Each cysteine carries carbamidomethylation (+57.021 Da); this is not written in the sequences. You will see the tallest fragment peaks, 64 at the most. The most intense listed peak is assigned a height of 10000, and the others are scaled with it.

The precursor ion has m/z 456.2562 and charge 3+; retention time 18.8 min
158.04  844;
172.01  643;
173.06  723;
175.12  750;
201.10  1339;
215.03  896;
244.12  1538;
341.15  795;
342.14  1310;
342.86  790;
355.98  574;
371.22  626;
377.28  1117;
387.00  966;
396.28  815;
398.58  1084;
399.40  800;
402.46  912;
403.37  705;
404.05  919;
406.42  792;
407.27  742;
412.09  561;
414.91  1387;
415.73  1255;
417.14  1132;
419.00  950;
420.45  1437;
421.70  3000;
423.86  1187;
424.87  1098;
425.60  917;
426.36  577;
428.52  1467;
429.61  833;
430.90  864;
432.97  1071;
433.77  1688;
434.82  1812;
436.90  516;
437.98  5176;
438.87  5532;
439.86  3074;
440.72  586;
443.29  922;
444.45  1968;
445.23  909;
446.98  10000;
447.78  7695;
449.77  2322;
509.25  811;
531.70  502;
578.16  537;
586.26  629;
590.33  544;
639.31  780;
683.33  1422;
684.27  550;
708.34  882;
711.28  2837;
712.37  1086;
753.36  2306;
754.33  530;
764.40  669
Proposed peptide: RDPASVGANRVPK (high)
PTMs: none; Intensity explained: 7%
Interpreted peaks:
158.04  844 "none";
172.01  643 "none";
173.06  723 "none";
175.12  750 "none";
201.10  1339 "none";
215.03  896 "none";
244.12  1538 "y2";
341.15  795 "a3";
342.14  1310 "none";
342.86  790 "none";
355.98  574 "none";
371.22  626 "y7(2+)";
377.28  1117 "none";
387.00  966 "none";
396.28  815 "none";
398.58  1084 "none";
399.40  800 "none";
402.46  912 "none";
403.37  705 "none";
404.05  919 "none";
406.42  792 "none";
407.27  742 "none";
412.09  561 "none";
414.91  1387 "none";
415.73  1255 "none";
417.14  1132 "none";
419.00  950 "none";
420.45  1437 "none";
421.70  3000 "none";
423.86  1187 "none";
424.87  1098 "none";
425.60  917 "none";
426.36  577 "none";
428.52  1467 "none";
429.61  833 "none";
430.90  864 "none";
432.97  1071 "none";
433.77  1688 "none";
434.82  1812 "b9(2+)";
436.90  516 "none";
437.98  5176 "none";
438.87  5532 "none";
439.86  3074 "none";
440.72  586 "none";
443.29  922 "none";
444.45  1968 "none";
445.23  909 "none";
446.98  10000 "none";
447.78  7695 "none";
449.77  2322 "none";
509.25  811 "b5-18";
531.70  502 "none";
578.16  537 "none";
586.26  629 "none";
590.33  544 "none";
639.31  780 "none";
683.33  1422 "b7";
684.27  550 "none";
708.34  882 "none";
711.28  2837 "none";
712.37  1086 "none";
753.36  2306 "none";
754.33  530 "none";
764.40  669 "none"

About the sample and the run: The sample was digested using trypsin. These are CID spectra. MS2 resolution: low (0.5 m/z tolerance).